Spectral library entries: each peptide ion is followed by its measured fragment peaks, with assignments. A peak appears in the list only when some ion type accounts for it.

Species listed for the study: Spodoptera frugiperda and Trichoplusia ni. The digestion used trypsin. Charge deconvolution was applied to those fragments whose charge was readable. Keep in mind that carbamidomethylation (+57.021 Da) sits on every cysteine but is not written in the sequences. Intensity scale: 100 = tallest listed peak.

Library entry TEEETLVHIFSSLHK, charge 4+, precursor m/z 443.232
110.072	100	immonium H
120.081	29	immonium F
129.102	13	y1-H2O
130.086	11	y1-NH3
147.113	12	y1
187.144	18	int TL-CO
203.103	69	a2
209.140	6	int VH-CO
213.087	26	b2-H2O
215.139	10	int TL
223.155	19	int HI-CO
231.098	45	b2
237.135	27	int VH
241.082	21	int EE-H2O
251.150	19	int HI
259.092	7	int EE
266.161	19	y2-H2O
284.172	25	y2
342.130	11	b3-H2O
350.218	22	int LVH
360.140	5	b3
397.260	4	y3
451.267	6	int TLVH
484.287	6	y4
571.320	12	y5
641.366	4	y11^2
700.376	7	y6-H2O
718.389	36	y6
813.456	3	y7-H2O
831.472	29	y7
950.521	8	y8-H2O
968.532	56	y8
1067.602	15	y9
Estimated confidence: 0.99

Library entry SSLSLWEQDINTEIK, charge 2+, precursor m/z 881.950
129.102	42	y1-H2O
130.086	23	y1-NH3
147.113	41	y1
159.092	37	immonium W
175.072	26	b2
260.197	22	y2
270.145	51	b3-H2O
288.157	13	b3
311.172	12	int INT-H2O
329.182	100	int INT
357.177	64	b4-H2O
371.231	10	y3-H2O
375.187	19	b4
470.262	11	b5-H2O
490.289	18	y4
604.332	31	y5
717.415	20	y6
832.436	22	y7
931.453	21	b8
943.477	17	y8-NH3
960.497	24	y8
1071.534	15	y9-H2O
1089.541	51	y9
1275.622	55	y10
1475.731	11	y12
Estimated confidence: 0.99